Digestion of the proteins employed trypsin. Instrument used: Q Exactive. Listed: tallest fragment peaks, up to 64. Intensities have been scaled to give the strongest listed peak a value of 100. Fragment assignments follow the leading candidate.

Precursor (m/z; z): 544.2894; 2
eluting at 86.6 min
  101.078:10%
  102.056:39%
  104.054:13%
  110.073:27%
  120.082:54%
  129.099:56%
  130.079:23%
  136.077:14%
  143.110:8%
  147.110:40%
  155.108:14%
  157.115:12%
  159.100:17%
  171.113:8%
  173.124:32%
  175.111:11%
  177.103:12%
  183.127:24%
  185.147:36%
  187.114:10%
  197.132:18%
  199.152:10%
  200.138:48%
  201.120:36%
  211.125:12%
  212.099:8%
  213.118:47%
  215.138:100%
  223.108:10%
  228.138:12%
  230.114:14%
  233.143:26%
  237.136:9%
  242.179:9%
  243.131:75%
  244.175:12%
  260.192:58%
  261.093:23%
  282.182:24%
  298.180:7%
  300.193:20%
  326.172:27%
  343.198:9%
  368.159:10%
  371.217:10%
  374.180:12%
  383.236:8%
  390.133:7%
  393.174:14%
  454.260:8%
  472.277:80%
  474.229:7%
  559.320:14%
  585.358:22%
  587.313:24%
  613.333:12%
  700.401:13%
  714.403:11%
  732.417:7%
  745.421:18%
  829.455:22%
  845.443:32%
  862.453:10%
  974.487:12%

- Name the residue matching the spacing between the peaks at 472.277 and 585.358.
  The peaks are 113.081 apart, matching leucine or isoleucine (L/I) with residue mass 113.084.

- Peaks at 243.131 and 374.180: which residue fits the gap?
  The separation is 131.049, consistent with methionine (M) at residue mass 131.040.

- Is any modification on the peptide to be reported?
  The answer is no.

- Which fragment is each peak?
  y2 +LK	260.192
y4 +PD	472.277
y5 +L	585.358
y6 +E	714.403
y7 +M	845.443
y8 +E	974.487
b2 +IE	243.131
b3 +M	374.180
y4-H2O	454.260
a2	215.138
internal LPD	326.172
internal EME	390.133
Imm-E	102.056
Imm-M	104.054

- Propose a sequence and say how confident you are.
  IEMELPDLK, secure, 99%

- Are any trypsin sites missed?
  There are none.

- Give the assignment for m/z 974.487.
  m/z 974.487 is assigned as y8, that is, the last 8 residues (EMELPDLK), charge 1+.

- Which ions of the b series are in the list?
  b2 and b3.